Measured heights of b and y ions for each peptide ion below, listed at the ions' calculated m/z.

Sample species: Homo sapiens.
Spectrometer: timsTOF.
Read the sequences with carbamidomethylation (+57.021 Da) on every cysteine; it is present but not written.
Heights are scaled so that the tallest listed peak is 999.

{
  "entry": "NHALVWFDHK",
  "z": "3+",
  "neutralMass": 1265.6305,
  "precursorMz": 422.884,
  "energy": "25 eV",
  "msms": [[252.109, 206, "b2"], [284.172, 473, "y2"], [323.146, 907, "b3"], [399.199, 223, "y3"], [436.230, 486, "b4"], [535.299, 342, "b5"], [546.267, 889, "y4"], [732.346, 999, "y5"], [831.415, 123, "y6"], [868.446, 105, "b7"]]
}

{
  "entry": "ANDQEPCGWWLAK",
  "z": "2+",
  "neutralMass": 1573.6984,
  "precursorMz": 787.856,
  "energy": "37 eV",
  "msms": [[301.114, 617, "b3"], [331.234, 405, "y3"], [429.173, 443, "b4"], [517.313, 250, "y4"], [558.215, 999, "b5"], [655.268, 148, "b6"], [703.393, 288, "y5"], [760.414, 348, "y6"], [815.299, 386, "b7"], [920.445, 242, "y7"], [1017.497, 851, "y8"], [1058.400, 227, "b9"], [1146.540, 125, "y9"], [1244.479, 178, "b10"], [1274.599, 79, "y10"], [1357.563, 140, "b11"], [1389.626, 178, "y11"], [1428.600, 261, "b12"]]
}

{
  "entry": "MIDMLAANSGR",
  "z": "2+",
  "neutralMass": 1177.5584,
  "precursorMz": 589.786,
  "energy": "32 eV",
  "msms": [[245.132, 85, "b2"], [319.172, 77, "y3"], [360.159, 999, "b3"], [433.215, 315, "y4"], [491.199, 208, "b4"], [504.252, 486, "y5"], [575.290, 759, "y6"], [604.283, 211, "b5"], [675.320, 153, "b6"], [688.374, 974, "y7"], [819.414, 184, "y8"], [860.400, 133, "b8"], [934.441, 700, "y9"], [947.432, 45, "b9"], [1047.525, 198, "y10"]]
}

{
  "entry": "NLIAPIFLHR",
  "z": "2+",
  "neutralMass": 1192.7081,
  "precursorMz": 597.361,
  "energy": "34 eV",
  "msms": [[228.134, 135, "b2"], [312.178, 160, "y2"], [341.218, 444, "b3"], [412.255, 183, "b4"], [425.262, 295, "y3"], [572.330, 255, "y4"], [685.414, 204, "y5"], [782.467, 999, "y6"], [853.504, 548, "y7"], [966.588, 301, "y8"], [1079.672, 222, "y9"]]
}

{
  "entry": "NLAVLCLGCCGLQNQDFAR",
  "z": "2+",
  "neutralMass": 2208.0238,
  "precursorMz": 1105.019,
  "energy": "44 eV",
  "msms": [[246.156, 465, "y2"], [299.171, 895, "b3"], [393.224, 465, "y3"], [398.240, 447, "b4"], [508.251, 308, "y4"], [511.324, 261, "b5"], [636.310, 378, "y5"], [671.354, 287, "b6"], [750.353, 382, "y6"], [784.439, 999, "b7"], [841.460, 252, "b8"], [878.411, 417, "y7"], [991.496, 547, "y8"], [1001.491, 235, "b9"], [1048.517, 252, "y9"], [1161.521, 287, "b10"], [1208.548, 256, "y10"], [1218.543, 230, "b11"], [1331.627, 161, "b12"], [1368.578, 182, "y11"], [1425.600, 135, "y12"], [1459.685, 426, "b13"], [1538.684, 334, "y13"], [1698.714, 191, "y14"]]
}

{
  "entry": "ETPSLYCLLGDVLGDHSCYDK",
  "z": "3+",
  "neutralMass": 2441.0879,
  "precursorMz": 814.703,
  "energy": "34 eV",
  "msms": [[462.679, 618, "y7(2+)"], [528.266, 210, "b5"], [597.266, 429, "y10(2+)"], [683.291, 729, "y12(2+)"], [691.330, 253, "b6"], [739.833, 999, "y13(2+)"], [796.375, 497, "y14(2+)"], [809.325, 300, "y6"], [851.360, 197, "b7"], [876.390, 699, "y15(2+)"], [957.922, 206, "y16(2+)"], [981.373, 630, "y8"], [1014.464, 484, "y17(2+)"], [1057.980, 519, "y18(2+)"], [1077.529, 291, "b9"], [1106.506, 626, "y19(2+)"], [1134.550, 253, "b10"], [1249.577, 124, "b11"], [1308.552, 133, "y11"], [1348.645, 321, "b12"], [1478.658, 154, "y13"]]
}